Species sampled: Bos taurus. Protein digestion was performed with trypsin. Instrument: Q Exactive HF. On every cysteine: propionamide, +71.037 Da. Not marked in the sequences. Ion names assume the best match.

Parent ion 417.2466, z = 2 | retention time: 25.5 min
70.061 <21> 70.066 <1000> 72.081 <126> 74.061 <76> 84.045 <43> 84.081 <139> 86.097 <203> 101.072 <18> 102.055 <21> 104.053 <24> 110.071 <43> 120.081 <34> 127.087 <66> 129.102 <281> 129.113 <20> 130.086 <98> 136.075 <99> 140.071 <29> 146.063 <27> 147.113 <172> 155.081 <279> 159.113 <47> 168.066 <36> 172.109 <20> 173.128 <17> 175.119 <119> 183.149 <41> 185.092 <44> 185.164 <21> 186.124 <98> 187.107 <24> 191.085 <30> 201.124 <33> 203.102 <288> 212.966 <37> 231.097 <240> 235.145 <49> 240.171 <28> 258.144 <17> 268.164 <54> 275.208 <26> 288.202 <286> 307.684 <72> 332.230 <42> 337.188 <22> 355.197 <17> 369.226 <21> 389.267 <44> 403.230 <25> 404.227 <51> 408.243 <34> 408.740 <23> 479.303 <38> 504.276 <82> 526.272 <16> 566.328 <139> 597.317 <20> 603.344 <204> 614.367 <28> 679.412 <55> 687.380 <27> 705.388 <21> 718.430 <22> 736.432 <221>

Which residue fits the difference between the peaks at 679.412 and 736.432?
A residue mass of 57.021, that of glycine (G), matches the observed gap of 57.020.

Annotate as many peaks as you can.
147.113: y1; 275.208: y2; 332.230: y3; 566.328: y5; 679.412: y6; 736.432: y7; 155.081: b2; 268.164: b3; 355.197: b4; 687.380: b7; 129.102: y1-H2O; 130.086: y1-NH3; 718.430: y7-H2O; 337.188: b4-H2O; 127.087: a2; 240.171: a3; 408.243: p-H2O 2+; 173.128: int LS-CO; 186.124: int GK; 201.124: int LS; 258.144: int GLS; 70.066: imm P; 84.081: imm K-NH3; 86.097: imm L/I; 120.081: imm F

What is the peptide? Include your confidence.
1) PGLSFGKK (0.99)

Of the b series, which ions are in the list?
b2, b3, b4 and b7.

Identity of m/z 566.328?
At m/z 566.328: y5, corresponding to the last 5 residues (SFGKK), charge 1+.

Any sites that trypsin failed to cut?
Uncut after K7; total 1.

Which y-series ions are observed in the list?
y1, y2, y3, y5, y6 and y7.